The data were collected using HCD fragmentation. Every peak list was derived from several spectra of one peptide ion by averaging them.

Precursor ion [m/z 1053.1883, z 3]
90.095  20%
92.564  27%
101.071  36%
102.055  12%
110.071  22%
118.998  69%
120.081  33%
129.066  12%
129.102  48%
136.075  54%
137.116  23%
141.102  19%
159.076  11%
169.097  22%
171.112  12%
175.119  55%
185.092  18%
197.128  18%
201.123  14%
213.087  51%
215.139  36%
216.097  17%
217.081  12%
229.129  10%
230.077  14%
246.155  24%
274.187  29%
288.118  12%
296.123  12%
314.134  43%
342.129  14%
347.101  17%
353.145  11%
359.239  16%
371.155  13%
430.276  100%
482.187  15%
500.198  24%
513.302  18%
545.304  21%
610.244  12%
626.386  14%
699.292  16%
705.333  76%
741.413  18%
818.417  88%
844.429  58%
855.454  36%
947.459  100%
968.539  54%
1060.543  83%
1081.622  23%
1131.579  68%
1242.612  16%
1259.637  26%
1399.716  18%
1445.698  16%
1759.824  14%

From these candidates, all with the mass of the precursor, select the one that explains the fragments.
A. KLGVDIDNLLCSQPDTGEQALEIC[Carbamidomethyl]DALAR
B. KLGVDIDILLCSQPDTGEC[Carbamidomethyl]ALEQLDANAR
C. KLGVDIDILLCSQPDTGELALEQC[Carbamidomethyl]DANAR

Option A. Matched b and y ions per candidate: 19 for A, 7 for B and 8 for C.

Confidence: 99%
Annotated peaks: 101.071 [Imm-Q], 102.055 [Imm-E], 141.102 [b(3)-18^2+], 159.076 [internal-TG], 171.112 [internal-LG], 175.119 [y(1)], 185.092 [internal-PD-28], 213.087 [internal-PD], 216.097 [internal-SQ], 217.081 [internal-DT], 229.129 [y(2)-17], 230.077 [internal-DN], 246.155 [y(2)], 288.118 [internal-TGE], 296.123 [internal-PDT-18], 314.134 [internal-PDT], 347.101 [internal-C[Carbamidomethyl]DA], 359.239 [y(3)], 371.155 [internal-PDTG], 430.276 [y(4)], 500.198 [internal-PDTGE], 513.302 [b(5)], 545.304 [y(5)], 626.386 [b(6)], 705.333 [y(6)], 741.413 [b(7)], 818.417 [y(7)], 855.454 [b(8)], 947.459 [y(8)], 968.539 [b(9)], 1060.543 [y(9)], 1081.622 [b(10)], 1131.579 [y(10)], 1242.612 [y(11)-17], 1259.637 [y(11)], 1399.716 [b(13)], 1445.698 [y(13)]